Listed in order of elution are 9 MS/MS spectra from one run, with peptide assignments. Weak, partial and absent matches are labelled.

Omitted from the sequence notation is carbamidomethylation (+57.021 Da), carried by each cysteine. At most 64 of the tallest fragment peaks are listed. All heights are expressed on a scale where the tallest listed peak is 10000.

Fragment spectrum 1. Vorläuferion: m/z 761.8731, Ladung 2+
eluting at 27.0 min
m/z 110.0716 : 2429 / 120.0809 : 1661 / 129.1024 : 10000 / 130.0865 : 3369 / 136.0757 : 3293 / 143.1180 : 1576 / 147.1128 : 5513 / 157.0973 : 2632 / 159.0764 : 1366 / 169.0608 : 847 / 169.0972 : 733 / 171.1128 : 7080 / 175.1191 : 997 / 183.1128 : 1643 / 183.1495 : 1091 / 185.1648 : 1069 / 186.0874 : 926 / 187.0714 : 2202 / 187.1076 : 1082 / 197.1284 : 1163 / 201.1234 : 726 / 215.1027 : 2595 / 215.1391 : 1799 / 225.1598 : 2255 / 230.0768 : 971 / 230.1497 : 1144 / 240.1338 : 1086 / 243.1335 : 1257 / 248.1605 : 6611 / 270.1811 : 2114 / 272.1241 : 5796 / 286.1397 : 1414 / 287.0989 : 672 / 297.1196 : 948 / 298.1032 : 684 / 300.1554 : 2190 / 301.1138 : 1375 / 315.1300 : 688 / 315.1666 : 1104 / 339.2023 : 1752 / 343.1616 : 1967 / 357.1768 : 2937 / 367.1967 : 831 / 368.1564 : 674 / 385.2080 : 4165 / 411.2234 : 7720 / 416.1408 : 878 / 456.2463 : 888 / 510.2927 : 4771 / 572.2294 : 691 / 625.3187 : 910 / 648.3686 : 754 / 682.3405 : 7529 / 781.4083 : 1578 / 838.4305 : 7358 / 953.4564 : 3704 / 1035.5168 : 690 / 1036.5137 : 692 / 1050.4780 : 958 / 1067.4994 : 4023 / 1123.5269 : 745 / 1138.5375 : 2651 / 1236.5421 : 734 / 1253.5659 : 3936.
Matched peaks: no assignments
Candidates, best first: none found

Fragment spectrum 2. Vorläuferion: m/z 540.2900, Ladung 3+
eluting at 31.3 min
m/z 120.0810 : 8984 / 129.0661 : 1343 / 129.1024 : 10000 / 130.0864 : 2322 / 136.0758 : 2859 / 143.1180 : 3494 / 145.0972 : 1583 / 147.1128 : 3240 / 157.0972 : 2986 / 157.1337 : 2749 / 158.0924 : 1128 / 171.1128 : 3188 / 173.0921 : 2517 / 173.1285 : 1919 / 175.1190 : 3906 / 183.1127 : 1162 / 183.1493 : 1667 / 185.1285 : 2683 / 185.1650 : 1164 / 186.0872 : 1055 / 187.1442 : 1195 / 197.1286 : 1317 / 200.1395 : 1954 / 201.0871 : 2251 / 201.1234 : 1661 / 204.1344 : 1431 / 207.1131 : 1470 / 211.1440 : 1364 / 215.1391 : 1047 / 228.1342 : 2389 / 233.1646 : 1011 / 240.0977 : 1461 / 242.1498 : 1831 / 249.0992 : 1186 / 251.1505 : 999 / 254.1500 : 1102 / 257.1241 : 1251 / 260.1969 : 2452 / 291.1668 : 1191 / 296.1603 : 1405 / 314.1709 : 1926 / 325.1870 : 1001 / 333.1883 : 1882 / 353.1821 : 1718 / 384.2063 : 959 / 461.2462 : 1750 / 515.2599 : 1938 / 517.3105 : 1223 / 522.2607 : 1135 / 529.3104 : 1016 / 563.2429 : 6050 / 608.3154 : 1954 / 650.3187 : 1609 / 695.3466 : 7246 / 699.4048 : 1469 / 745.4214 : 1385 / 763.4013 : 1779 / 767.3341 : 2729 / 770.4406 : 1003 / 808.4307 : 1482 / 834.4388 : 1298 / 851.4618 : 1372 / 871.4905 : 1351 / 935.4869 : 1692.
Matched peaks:
m/z 175.1190: y1+
m/z 333.1883: y3+
m/z 461.2462: y4+
m/z 608.3154: y5+
m/z 695.3466: y6+
m/z 808.4307: y7+
m/z 185.1285: b2+
m/z 314.1709: b3+
m/z 158.0924: y1-NH3+
m/z 296.1603: b3-H2O+
m/z 157.1337: a2+
m/z 120.0810: immonium F
Candidates, best first:
1. LAELQQQISFQSAR [0.99]

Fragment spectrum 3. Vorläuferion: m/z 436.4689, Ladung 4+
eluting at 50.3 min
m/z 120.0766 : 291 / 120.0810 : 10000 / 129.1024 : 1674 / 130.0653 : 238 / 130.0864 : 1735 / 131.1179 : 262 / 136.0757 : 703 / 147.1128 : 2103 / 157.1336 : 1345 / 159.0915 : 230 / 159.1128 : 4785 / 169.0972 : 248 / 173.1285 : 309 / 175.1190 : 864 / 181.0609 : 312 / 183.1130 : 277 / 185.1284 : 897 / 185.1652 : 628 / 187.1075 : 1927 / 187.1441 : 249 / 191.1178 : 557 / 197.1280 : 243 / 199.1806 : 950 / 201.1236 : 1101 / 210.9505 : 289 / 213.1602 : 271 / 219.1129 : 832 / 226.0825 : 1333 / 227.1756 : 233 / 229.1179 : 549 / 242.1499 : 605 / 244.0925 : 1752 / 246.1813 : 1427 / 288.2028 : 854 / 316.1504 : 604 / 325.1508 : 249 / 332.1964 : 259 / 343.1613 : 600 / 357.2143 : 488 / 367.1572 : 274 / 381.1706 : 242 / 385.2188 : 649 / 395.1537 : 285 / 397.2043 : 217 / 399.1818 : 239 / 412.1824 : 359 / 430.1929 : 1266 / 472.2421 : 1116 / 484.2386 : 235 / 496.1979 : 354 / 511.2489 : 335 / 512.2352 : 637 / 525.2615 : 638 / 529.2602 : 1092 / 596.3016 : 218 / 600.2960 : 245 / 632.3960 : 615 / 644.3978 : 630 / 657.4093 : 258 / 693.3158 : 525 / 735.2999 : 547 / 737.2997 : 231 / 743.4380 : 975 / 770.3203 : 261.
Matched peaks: no assignments
Candidates, best first: no reliable match

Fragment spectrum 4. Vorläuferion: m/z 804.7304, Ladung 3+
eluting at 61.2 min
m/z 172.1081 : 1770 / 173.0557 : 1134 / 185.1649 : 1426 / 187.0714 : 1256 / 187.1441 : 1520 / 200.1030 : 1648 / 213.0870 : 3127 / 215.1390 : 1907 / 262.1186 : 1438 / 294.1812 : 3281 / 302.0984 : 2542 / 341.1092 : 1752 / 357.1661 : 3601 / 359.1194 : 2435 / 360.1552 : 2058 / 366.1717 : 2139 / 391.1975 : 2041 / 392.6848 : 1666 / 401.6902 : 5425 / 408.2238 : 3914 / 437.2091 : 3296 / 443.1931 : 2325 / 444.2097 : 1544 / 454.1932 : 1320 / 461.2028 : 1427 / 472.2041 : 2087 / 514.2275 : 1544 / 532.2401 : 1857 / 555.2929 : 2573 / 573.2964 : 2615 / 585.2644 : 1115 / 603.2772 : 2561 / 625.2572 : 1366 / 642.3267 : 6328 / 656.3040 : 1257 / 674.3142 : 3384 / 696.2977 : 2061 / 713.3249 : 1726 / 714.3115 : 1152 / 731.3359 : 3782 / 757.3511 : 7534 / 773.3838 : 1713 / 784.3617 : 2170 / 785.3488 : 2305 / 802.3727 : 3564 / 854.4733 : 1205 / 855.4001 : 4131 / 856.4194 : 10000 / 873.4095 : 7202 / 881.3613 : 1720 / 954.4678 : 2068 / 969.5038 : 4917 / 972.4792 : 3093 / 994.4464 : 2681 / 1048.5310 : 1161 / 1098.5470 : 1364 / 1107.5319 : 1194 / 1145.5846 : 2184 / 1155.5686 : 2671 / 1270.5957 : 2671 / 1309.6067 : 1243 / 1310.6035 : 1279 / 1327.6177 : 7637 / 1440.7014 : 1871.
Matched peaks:
m/z 294.1812: y2+
m/z 408.2238: y3+
m/z 555.2929: y4+
m/z 642.3267: y5+
m/z 757.3511: y6+
m/z 856.4194: y7+
m/z 969.5038: y8+
m/z 1098.5470: y9+
m/z 1155.5686: y10+
m/z 200.1030: b2+
m/z 731.3359: b7+
m/z 802.3727: b8+
m/z 873.4095: b9+
m/z 972.4792: b10+
m/z 391.1975: y3-NH3+
m/z 1309.6067: y12-NH3+
m/z 713.3249: b7-H2O+
m/z 714.3115: b7-NH3+
m/z 784.3617: b8-H2O+
m/z 785.3488: b8-NH3+
m/z 855.4001: b9-H2O+
m/z 954.4678: b10-H2O+
m/z 172.1081: a2+
m/z 187.0714: internal GE
m/z 213.0870: internal PD
m/z 262.1186: internal FN
m/z 360.1552: internal PDF
m/z 461.2028: internal PDFT
m/z 532.2401: internal PDFTA
m/z 603.2772: internal PDFTAA
m/z 1310.6035: y12-NH3+ 13C
Candidates, best first:
1. QAPDFTAAAVLGNGEIVDSFNFK with an M+1 precursor [0.90]
Probable co-eluting peptide: NPPQGEEELLLDLLENRIPPGVDEAAYVK [z=4] - b8+ 881.3613, b9+ 994.4464, y10+ 1048.5310, b10+ 1107.5319, y11+ 1145.5846

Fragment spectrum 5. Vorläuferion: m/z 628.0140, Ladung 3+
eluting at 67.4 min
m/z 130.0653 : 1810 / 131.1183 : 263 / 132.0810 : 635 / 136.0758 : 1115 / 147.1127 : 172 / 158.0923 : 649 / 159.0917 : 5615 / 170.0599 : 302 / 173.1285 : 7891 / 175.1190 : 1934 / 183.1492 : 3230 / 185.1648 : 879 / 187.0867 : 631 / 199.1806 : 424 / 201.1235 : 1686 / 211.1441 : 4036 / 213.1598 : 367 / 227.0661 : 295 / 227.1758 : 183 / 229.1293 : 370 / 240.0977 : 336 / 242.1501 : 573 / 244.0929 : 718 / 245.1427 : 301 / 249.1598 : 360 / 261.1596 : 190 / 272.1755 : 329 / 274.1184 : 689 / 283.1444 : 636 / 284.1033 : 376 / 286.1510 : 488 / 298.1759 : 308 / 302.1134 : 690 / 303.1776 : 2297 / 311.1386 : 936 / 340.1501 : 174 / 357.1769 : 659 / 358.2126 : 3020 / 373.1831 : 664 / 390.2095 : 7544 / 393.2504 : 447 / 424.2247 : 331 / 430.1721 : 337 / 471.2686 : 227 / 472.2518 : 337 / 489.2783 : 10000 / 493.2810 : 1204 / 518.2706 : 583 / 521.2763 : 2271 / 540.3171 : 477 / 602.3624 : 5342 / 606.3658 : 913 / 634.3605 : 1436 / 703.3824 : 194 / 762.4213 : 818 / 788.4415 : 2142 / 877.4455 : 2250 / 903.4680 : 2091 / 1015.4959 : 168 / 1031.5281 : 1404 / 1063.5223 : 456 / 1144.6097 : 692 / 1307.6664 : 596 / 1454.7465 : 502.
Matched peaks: no assignments
Candidates, best first: unknown

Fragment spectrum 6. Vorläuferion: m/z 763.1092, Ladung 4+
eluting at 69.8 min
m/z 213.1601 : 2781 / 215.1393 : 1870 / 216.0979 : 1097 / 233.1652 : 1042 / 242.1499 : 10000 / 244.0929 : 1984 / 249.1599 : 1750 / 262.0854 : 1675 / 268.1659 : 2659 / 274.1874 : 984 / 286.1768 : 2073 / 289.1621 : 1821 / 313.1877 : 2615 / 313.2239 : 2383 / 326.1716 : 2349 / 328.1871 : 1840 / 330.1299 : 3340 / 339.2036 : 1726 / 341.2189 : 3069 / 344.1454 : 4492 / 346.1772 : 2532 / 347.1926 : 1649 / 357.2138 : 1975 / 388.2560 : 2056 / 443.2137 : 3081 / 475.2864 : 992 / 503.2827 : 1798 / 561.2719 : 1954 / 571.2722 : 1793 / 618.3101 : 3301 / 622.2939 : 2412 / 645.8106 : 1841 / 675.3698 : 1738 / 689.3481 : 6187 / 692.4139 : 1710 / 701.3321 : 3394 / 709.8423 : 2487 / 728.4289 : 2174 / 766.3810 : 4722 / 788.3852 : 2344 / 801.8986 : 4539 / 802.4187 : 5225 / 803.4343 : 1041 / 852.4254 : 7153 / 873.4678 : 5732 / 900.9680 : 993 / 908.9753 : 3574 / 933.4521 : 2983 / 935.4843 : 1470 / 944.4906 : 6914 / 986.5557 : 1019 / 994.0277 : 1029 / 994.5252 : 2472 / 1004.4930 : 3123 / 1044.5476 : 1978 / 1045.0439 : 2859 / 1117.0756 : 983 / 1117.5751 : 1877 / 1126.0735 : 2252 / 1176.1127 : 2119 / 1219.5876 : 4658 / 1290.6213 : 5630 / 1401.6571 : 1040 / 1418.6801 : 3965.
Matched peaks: no assignments
Candidates, best first: no confident match

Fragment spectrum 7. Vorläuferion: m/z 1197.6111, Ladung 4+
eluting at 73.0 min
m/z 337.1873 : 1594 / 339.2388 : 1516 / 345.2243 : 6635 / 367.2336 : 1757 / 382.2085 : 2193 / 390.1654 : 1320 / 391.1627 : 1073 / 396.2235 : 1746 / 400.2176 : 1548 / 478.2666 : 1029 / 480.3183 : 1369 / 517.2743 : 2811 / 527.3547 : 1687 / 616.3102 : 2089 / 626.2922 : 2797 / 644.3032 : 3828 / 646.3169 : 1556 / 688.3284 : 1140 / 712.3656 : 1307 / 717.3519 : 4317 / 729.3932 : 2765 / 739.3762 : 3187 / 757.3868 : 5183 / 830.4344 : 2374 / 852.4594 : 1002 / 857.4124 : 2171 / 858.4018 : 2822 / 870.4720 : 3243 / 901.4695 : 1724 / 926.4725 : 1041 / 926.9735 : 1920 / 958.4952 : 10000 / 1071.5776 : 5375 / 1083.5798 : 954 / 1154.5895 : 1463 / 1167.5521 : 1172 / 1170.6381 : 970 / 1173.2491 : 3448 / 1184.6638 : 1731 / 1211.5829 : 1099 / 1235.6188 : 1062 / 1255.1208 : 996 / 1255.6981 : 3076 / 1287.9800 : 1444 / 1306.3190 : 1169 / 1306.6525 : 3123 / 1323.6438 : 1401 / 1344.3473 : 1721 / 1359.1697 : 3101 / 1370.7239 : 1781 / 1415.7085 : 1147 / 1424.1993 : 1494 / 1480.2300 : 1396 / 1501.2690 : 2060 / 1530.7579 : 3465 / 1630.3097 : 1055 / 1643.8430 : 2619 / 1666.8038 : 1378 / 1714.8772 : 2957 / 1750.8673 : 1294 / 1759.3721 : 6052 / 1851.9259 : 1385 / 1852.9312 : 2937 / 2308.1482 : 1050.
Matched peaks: no assignments
Candidates, best first: unidentified

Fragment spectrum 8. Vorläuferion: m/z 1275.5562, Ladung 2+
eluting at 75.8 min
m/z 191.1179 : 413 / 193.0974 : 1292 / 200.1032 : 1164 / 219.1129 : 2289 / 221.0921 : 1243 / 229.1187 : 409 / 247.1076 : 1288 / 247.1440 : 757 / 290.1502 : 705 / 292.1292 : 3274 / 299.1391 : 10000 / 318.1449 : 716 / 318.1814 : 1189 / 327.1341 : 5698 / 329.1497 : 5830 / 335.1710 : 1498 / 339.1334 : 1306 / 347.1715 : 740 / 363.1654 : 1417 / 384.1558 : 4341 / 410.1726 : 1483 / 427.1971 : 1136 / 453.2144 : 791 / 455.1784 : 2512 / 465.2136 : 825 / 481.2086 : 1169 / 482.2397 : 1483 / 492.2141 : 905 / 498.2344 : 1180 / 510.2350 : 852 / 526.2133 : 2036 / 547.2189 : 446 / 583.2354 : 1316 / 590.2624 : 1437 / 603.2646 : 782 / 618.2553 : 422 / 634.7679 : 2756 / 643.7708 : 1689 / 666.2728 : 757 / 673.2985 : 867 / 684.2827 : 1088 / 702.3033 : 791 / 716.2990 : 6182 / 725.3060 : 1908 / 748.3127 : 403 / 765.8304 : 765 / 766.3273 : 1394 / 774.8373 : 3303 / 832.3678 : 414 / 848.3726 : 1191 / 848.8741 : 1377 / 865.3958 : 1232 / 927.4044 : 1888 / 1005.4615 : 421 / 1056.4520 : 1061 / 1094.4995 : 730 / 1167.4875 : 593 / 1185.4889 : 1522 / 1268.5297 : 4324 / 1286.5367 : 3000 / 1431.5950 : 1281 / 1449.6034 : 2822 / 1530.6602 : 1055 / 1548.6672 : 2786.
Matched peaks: no assignments
Candidates, best first: none found

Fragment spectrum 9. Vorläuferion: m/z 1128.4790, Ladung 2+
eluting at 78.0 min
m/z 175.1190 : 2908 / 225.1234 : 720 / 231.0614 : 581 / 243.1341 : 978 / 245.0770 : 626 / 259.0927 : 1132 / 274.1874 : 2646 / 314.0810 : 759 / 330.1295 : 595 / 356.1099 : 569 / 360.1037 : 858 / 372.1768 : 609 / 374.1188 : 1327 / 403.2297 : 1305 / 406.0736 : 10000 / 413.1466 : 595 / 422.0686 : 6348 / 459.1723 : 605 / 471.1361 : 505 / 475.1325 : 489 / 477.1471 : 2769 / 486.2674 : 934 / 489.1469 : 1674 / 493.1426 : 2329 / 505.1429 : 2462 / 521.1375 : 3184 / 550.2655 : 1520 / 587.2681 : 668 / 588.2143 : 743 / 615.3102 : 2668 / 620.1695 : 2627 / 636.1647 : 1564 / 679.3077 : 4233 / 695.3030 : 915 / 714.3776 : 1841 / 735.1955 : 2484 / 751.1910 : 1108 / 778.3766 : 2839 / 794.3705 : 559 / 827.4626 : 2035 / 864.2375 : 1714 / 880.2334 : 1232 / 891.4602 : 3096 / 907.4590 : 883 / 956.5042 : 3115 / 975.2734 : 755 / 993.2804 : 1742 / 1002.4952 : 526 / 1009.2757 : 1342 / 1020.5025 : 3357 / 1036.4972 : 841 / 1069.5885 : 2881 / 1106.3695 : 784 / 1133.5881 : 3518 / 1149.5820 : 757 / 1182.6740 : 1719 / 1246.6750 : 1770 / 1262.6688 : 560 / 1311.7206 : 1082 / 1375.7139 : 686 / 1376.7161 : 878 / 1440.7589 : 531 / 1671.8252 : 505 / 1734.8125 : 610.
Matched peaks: no assignments
Candidates, best first: unknown
Several fragments fit a peptide of similar m/z: CDM[Oxidation]VDDEELLELVEM[Oxidation]EVR [z=2] - y1+ 175.1190, y2+ 274.1874, y3+ 403.2297, y4+ 550.2655, y5+ 679.3077, y6+ 778.3766, y7+ 891.4602, y8+ 1020.5025, y9+ 1133.5881, y10+ 1246.6750, y11+ 1375.7139, y14+ 1734.8125

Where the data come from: Species sampled: Aliivibrio salmonicida LFI1238. Sample conditions: strain: LFI1238; medium: minimal medium with 1% beta-chitin as sole carbon source; time: mid-exponential phase. The protease used was trypsin. Instrument = Q Exactive; fragmentation = HCD.